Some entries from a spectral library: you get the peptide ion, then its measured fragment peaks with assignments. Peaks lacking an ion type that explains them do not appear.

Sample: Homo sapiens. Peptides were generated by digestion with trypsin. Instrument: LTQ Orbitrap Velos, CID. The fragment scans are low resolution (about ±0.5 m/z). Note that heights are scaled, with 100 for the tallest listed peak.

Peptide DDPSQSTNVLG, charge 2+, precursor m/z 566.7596
385.23 14 y4-NH3
402.30 31 y4
503.38 29 y5
525.23 17 b5-H2O
557.54 94 precursor-H2O^2
590.41 100 y6
591.28 38 y6 isotope
630.42 14 b6
731.42 32 b7
944.49 52 b9
945.55 14 b9 isotope
Confidence in the match: 99%